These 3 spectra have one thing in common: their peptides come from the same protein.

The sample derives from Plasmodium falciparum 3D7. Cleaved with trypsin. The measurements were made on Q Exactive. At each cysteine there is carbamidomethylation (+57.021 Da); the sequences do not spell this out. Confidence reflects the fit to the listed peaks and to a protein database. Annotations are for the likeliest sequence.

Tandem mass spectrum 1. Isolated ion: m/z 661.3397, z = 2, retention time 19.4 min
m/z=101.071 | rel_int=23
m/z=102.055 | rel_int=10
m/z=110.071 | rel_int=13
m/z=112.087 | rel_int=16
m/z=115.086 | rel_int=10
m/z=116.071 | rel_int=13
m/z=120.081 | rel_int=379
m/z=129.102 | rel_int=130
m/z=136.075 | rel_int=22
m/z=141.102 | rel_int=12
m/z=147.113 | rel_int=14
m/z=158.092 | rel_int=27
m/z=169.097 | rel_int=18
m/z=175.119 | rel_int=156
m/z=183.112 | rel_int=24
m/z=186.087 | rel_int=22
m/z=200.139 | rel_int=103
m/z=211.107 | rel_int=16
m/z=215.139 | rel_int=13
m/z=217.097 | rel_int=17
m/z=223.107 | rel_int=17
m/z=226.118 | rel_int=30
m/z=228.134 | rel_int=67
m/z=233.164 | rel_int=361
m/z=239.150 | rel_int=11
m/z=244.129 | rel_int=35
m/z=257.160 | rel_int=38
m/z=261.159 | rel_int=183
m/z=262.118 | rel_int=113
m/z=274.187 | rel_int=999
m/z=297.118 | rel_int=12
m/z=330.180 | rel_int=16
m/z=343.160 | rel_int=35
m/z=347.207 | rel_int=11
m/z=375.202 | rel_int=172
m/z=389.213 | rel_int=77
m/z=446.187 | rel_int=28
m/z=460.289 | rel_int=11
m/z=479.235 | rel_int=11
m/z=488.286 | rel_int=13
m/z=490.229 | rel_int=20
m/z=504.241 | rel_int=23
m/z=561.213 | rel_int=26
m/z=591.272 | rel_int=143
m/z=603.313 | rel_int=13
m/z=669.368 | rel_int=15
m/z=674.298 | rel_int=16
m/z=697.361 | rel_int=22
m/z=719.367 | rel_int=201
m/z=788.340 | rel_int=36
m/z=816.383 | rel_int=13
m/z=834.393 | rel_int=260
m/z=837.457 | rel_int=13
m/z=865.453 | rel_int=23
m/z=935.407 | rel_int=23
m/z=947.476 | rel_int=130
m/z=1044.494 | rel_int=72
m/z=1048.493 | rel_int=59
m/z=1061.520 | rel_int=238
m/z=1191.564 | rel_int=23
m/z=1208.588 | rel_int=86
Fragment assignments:
  112.087 imm R-NH3
  120.081 imm F
  158.092 y1-NH3
  175.119 y1
  200.139 NL-CO internal
  228.134 NL internal
  233.164 a2
  244.129 DK internal
  257.160 y2-NH3
  261.159 b2
  262.118 FN internal
  274.187 y2
  343.160 NLD internal
  347.207 a3
  375.202 b3
  389.213 y3
  446.187 DKSD internal
  460.289 a4
  488.286 b4
  490.229 FNLD internal
  504.241 y4
  591.272 y5
  603.313 b5
  719.367 y6
  816.383 y7-H2O
  834.393 y7
  947.476 y8
  1044.494 y9-NH3
  1048.493 b9
  1061.520 y9
  1191.564 y10-NH3
  1208.588 y10
Call: LFNLDKSDDVR
Conf.: 99%

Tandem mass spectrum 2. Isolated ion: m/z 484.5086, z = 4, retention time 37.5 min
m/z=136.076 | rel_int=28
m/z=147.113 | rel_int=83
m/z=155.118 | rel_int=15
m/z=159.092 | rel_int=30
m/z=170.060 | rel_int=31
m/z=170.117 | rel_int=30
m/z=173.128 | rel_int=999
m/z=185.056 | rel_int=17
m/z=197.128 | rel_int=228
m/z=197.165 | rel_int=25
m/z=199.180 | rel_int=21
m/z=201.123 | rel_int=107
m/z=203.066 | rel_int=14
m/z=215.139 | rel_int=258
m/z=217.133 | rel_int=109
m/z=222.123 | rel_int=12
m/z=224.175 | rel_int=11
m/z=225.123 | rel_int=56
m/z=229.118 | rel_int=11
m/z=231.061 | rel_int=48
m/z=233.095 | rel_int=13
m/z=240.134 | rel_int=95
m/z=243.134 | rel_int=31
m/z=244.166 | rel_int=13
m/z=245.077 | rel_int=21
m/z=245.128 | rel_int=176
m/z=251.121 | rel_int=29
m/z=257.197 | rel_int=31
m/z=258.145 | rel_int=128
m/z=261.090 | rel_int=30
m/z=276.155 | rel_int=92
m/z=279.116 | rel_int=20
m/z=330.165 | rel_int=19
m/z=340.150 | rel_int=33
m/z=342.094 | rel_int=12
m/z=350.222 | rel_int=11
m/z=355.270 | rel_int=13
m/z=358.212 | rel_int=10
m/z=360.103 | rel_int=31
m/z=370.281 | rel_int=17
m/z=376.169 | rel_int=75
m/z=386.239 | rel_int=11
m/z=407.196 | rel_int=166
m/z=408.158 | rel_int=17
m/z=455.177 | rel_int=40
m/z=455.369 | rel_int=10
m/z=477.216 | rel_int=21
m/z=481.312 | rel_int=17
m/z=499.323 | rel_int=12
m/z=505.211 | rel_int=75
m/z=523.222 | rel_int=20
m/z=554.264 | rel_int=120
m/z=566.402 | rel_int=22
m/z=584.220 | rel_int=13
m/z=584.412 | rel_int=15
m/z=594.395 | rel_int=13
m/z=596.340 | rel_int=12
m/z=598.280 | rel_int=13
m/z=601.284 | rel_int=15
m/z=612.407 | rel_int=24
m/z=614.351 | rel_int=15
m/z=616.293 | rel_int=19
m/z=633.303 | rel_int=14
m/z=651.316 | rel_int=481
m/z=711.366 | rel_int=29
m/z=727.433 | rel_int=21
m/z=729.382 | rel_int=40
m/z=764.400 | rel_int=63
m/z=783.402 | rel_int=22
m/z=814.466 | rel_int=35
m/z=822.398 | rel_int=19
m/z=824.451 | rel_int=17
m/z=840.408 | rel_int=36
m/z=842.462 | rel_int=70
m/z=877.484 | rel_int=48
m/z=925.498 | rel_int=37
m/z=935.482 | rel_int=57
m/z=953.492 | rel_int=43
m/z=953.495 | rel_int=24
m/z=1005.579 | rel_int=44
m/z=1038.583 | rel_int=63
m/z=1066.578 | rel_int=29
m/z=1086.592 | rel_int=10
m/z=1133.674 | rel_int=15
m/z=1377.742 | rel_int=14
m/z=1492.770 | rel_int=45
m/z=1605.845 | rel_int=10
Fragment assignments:
  147.113 y1
  173.128 a2
  201.123 b2
  203.066 DD-CO internal
  215.139 IE-CO internal
  217.133 PF-CO internal
  225.123 IE-H2O internal
  229.118 ID internal
  231.061 DD internal
  233.095 ME-CO internal
  243.134 IE internal
  245.077 DE internal
  245.128 PF internal
  251.121 FM-CO internal
  257.197 KK internal
  258.145 y2-H2O
  261.090 ME internal
  276.155 y2
  279.116 FM internal
  330.165 b3
  342.094 DDE-H2O internal
  355.270 KLL internal
  358.212 LPF internal
  360.103 DDE internal
  370.281 KKL internal
  376.169 PFM internal
  386.239 EKK internal
  407.196 y3
  408.158 FME internal
  499.323 EKKL internal
  505.211 PFME internal
  554.264 y4
  633.303 y5-H2O
  651.316 y5
  764.400 y6
  877.484 y7
  1005.579 y8
  1133.674 y9
  1377.742 y11
  1492.770 y12
  1605.845 y13
Call: SIEIDDEKKLLPFMEK
Conf.: 99%

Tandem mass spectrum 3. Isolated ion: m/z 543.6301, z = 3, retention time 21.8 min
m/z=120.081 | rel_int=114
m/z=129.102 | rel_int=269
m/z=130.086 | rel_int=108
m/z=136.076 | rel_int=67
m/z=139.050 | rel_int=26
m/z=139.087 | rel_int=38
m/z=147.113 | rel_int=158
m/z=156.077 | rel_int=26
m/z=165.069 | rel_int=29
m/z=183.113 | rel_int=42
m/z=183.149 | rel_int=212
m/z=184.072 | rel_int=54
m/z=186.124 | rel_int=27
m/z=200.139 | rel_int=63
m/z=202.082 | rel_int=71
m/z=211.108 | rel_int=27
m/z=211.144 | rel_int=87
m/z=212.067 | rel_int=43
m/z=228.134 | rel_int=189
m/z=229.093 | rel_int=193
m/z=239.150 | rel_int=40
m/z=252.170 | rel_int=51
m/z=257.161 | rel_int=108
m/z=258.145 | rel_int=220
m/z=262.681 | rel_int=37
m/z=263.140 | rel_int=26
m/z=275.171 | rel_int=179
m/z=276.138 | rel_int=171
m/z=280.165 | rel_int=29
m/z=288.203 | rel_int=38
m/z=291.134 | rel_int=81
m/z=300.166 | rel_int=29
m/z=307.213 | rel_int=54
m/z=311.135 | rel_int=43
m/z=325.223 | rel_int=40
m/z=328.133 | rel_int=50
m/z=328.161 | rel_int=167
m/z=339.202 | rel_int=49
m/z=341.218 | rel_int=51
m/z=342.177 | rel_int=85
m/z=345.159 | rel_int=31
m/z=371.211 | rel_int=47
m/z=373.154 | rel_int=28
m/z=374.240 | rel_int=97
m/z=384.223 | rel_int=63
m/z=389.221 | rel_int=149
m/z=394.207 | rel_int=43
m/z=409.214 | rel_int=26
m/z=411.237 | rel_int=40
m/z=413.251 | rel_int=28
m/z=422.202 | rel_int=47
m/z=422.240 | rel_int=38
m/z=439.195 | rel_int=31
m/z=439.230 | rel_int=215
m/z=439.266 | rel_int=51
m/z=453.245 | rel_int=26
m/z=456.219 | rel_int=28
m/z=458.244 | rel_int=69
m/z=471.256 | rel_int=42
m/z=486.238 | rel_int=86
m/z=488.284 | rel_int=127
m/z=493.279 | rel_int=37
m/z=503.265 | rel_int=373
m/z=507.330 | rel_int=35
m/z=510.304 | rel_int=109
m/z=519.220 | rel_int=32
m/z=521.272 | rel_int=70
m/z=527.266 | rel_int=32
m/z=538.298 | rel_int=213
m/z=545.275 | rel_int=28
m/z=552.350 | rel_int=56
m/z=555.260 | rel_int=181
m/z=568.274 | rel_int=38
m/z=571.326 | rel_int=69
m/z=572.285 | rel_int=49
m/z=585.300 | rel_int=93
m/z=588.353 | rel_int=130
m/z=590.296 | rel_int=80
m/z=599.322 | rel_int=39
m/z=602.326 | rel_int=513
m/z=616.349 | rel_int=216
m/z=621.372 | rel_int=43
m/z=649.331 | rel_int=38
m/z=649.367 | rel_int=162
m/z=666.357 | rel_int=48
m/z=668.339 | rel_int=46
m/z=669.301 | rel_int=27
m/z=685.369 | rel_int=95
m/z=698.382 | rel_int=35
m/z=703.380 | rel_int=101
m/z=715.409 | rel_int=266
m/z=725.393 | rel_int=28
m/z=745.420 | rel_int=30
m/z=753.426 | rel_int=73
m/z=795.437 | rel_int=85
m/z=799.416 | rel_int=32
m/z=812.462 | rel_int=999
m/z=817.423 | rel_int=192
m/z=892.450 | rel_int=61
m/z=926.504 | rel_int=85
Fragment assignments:
  129.102 y1-H2O
  130.086 y1-NH3
  147.113 y1
  183.149 PL-CO internal
  184.072 SN-H2O internal
  200.139 LN-CO internal
  202.082 SN internal
  211.144 PL internal
  228.134 LN internal
  229.093 NN internal
  257.161 y2-H2O
  258.145 y2-NH3
  275.171 y2
  276.138 b2
  300.166 b5-NH3++
  325.223 b3-CH4SO
  328.161 NNV internal
  341.218 LNI internal
  342.177 LNN internal
  371.211 b3-H2O
  374.240 y3
  389.221 b3
  409.214 b7++
  439.230 NPLN internal
  439.266 b4-CH4SO
  456.219 NNVQ internal
  471.256 y4-NH3
  486.238 b4-NH3
  488.284 y4
  503.265 b4
  538.298 PLNNV internal
  552.350 b5-CH4SO
  585.300 y5-NH3
  588.353 a5
  599.322 b5-NH3
  602.326 y5
  616.349 b5
  666.357 PLNNVQ internal
  685.369 b6-H2O
  698.382 y6-NH3
  703.380 b6
  715.409 y6
  753.426 b7-CH4SO
  795.437 y7-NH3
  799.416 b7-H2O
  812.462 y7
  817.423 b7
  926.504 y8
Call: M[Oxidation]KLNISNPLNNVQK
Conf.: 99%

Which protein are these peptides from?
40S ribosomal protein S6 (PF3D7_1342000, Q8IDR9).

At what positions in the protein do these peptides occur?
MKLNISNPLNNVQK (1-14), SIEIDDEKKLLPFMEK (15-30), LFNLDKSDDVR (144-154).

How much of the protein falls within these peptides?
Of the 306 residues in the protein, the peptides cover 41, or 13%.